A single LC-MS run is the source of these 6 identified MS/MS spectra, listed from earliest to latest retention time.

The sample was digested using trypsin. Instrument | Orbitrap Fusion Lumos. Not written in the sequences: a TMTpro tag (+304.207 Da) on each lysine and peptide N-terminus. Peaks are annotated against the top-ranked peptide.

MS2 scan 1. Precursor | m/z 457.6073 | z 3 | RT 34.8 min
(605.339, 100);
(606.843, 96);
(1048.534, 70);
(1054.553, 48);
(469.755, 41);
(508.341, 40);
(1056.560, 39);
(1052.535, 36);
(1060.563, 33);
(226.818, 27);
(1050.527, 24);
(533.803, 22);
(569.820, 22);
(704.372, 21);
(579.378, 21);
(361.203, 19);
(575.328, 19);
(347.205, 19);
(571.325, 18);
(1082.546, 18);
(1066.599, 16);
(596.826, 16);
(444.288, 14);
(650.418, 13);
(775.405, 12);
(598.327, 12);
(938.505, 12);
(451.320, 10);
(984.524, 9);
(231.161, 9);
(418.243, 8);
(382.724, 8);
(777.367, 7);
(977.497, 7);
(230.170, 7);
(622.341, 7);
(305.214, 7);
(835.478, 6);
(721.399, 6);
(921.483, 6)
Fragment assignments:
mz,ion
231.161,b1(2+)
305.214,tag ion
361.203,b3(2+)
451.320,y1
508.341,y2
575.328,b2-17
579.378,y3
650.418,y4
704.372,b3-17
721.399,b3
775.405,b4-17
Suggested sequence: RMEAAGK, 0.85

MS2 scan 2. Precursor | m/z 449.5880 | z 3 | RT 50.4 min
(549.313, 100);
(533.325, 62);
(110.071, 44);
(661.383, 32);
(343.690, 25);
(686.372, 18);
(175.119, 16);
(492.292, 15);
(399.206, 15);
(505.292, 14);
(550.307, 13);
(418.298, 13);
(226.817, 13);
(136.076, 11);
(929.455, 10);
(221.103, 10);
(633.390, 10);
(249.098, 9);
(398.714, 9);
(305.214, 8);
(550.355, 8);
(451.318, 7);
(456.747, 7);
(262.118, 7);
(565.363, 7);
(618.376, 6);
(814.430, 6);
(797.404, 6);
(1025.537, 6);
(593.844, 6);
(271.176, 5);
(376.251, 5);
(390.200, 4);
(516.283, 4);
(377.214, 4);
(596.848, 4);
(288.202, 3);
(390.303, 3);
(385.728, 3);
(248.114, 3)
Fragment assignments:
mz,ion
110.071,imm. H
175.119,y1
262.118,int. GGF
271.176,y2-17
288.202,y2
305.214,tag ion
343.690,y6(2+)
390.303,a1
399.206,y7-17(2+)
418.298,b1
456.747,b6(2+)
492.292,y4
533.325,b2
549.313,y5
633.390,a3
661.383,b3
686.372,y6
797.404,y7-17
814.430,y7
929.455,y8
Suggested sequence: LDQHGGFIR, 0.99

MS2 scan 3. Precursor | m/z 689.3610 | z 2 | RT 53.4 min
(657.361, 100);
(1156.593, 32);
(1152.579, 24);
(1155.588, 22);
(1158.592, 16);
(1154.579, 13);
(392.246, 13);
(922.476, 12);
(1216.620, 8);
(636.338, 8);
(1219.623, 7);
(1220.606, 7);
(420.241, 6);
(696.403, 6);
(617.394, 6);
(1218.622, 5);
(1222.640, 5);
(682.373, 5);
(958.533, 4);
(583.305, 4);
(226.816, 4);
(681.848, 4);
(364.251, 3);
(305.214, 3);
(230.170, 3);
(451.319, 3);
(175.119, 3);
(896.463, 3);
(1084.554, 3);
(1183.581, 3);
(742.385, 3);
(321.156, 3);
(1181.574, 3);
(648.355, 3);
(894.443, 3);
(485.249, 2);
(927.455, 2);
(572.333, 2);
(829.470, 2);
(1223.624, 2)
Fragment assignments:
mz,ion
175.119,y1
305.214,tag ion
321.156,y2-17
364.251,a1
392.246,b1
485.249,y3
572.333,b3-64
636.338,b3
657.361,p-64(2+)
742.385,y6
829.470,b6-64
922.476,y8-64
Suggested sequence: SPM(ox)VGTFYR, 0.90

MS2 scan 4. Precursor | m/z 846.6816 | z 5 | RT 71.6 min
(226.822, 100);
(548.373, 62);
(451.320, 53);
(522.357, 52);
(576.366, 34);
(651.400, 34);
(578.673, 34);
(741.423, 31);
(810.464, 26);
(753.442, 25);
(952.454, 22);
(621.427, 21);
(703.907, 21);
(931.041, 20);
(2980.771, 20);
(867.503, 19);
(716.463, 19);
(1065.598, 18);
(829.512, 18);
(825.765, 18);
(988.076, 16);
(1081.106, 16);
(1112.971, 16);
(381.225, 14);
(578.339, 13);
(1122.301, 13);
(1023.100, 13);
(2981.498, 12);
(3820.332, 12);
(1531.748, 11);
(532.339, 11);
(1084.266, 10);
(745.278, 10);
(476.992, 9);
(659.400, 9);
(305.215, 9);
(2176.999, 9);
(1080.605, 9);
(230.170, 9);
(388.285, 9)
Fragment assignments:
mz,ion
305.215,tag ion
381.225,y4-18(2+)
451.320,y1
522.357,y2
548.373,a3
576.366,b3
651.400,y3
703.907,b8(2+)
753.442,b9(2+)
810.464,b10(2+)
931.041,b12(2+)
1023.100,b14(2+)
1080.605,b15(2+)
1081.106,b15(2+) iso1
1084.266,b24(3+)
Suggested sequence: TGIPDADKVNIQIADGKATVTGDGLSQEAK, 0.90

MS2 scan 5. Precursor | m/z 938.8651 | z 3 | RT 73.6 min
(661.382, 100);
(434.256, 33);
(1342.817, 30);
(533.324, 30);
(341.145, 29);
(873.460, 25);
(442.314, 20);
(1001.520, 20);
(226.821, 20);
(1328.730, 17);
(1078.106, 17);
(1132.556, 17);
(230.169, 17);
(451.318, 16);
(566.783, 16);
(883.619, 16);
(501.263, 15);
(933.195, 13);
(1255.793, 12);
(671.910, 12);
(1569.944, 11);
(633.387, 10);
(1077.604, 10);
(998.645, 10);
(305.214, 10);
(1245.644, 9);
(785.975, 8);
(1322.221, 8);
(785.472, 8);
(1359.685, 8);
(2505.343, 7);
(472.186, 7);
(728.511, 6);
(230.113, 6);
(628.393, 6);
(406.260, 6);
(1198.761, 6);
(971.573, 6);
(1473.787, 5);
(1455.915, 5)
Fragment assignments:
mz,ion
305.214,tag ion
341.145,int. QPD
406.260,a1
434.256,b1
442.314,y2(2+)
451.318,y1
472.186,int. PDQM
533.324,b2
628.393,y6(2+)
633.387,a3
661.382,b3
671.910,y7(2+)
785.472,y9(2+)
785.975,y9(2+) iso1
873.460,b5
883.619,y2
933.195,p-17(3+)
971.573,y12(2+)
998.645,y3
1001.520,b6
1077.604,y14(2+)
1078.106,y14(2+) iso1
1132.556,b7
1198.761,y5
1245.644,b8
1255.793,y6
1342.817,y7
1359.685,b9
1569.944,y9
Suggested sequence: EVQPDQMINISGSLDKK, 0.99

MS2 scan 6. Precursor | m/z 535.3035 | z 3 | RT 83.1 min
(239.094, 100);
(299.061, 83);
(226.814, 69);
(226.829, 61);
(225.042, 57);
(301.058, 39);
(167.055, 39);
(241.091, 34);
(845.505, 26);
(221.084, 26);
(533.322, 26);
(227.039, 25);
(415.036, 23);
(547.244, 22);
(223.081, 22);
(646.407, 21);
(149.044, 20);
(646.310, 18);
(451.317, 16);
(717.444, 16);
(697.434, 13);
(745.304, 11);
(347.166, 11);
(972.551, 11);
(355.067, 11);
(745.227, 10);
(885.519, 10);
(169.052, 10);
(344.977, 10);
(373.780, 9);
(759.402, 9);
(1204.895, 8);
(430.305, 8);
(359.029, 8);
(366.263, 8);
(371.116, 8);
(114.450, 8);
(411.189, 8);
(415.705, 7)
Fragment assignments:
mz,ion
347.166,y3
533.322,b2
547.244,y5
646.310,y6
646.407,b3
717.444,b4
759.402,y7
845.505,b5
Suggested sequence: LDLAQLVAEGDR, 0.99